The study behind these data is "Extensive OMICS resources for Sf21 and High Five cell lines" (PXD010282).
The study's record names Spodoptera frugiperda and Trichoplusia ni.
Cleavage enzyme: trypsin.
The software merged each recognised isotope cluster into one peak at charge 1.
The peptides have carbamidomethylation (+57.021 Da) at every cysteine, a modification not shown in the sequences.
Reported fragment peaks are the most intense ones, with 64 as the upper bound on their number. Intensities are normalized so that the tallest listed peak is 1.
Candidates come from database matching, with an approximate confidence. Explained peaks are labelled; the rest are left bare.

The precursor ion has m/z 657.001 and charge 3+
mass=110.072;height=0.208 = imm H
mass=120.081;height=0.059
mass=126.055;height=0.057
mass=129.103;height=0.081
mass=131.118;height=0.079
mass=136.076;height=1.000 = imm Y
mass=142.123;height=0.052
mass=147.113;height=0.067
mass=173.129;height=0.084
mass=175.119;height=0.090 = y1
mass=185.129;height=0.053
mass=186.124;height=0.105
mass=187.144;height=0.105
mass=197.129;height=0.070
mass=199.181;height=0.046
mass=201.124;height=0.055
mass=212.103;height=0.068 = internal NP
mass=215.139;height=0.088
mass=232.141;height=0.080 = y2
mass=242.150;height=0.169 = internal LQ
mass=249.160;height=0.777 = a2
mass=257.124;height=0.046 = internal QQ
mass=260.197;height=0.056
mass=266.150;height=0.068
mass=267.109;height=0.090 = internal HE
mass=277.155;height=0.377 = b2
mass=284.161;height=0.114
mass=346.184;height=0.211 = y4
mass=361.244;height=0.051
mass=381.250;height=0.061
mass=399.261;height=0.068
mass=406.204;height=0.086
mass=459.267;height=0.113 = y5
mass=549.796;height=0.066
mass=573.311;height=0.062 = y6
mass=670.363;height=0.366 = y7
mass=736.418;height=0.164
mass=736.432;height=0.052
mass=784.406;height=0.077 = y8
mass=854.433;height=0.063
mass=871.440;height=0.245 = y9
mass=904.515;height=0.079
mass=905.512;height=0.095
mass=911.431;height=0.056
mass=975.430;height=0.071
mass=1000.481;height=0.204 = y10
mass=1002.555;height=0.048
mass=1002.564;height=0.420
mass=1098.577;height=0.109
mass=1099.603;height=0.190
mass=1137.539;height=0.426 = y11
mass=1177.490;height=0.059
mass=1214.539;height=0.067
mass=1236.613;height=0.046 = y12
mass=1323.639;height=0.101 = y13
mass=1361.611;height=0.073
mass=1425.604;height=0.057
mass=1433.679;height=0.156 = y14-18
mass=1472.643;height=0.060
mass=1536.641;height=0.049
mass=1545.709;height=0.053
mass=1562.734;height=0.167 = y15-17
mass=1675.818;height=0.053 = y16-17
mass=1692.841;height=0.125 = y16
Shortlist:
#1 YLLQQSVHESNPNLGGGR: high
PTMs: none
Formula: C84H133N27O28
Intensity explained: 61%
Bonds covered: 13 of 17
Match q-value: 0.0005
Protein's organism: Spodoptera frugiperda
Precursor neutral mass: 1967.981 Da
Order not shown by the fragments: Y1-L2, L3-Q5